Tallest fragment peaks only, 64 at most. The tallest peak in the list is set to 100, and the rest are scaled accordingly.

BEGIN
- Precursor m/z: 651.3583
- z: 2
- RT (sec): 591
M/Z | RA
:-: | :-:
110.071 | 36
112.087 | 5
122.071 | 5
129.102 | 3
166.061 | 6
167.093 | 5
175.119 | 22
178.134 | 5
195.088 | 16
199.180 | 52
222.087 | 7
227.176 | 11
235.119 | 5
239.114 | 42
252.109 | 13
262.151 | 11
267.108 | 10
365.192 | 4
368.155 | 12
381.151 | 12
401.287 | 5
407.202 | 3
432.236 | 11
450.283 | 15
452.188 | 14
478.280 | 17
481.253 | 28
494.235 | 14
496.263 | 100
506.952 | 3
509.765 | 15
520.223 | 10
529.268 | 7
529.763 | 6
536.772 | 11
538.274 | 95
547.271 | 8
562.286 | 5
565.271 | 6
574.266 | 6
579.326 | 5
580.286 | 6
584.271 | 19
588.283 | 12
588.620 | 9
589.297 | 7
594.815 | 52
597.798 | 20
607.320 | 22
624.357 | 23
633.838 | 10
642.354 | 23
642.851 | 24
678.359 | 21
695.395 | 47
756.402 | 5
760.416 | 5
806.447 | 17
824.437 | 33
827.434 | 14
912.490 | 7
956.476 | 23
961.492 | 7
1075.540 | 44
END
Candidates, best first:
#1 IIGGHEAKPHSR - near certain, 99%
Chemical formula: C56H92N20O16
Calculated mass: 1300.7000 Da
Share of listed intensity explained: 76%
Order taken from the database: P9-H10
Fragment assignments: 175.119 = y_1, 262.151 = y_2, 496.263 = y_4, 624.357 = y_5, 695.395 = y_6, 824.437 = y_7, 961.492 = y_8, 481.253 = y_8(2+), 509.765 = y_9(2+), 1075.540 = y_10, 538.274 = y_10(2+), 594.815 = y_11(2+), 227.176 = b_2, 478.280 = b_5, 607.320 = b_6, 678.359 = b_7, 806.447 = b_8, 529.268 = y_10-18(2+), 529.763 = y_10-17(2+), 199.180 = a_2, 450.283 = a_5, 579.326 = a_6, 642.354 = precursor-18(2+), 642.851 = precursor-17(2+), 167.093 = internal-GH-28, 195.088 = internal-GH, 235.119 = internal-PH, 239.114 = internal-HE-28, 252.109 = internal-GGH, 267.108 = internal-HE, 365.192 = internal-IGGH, 381.151 = internal-GGHE, 110.071 = Imm-H, 112.087 = Imm-R-17

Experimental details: The biological source of the sample is Homo sapiens. The sample: material: peripheral blood mononuclear cell nuclear extract; treatment: none (nuclear proteome); extract: nuclear extract, FASP digest; method: label-free, SAX fractionation; fraction: SAX pH 11. The fragmentation method was HCD.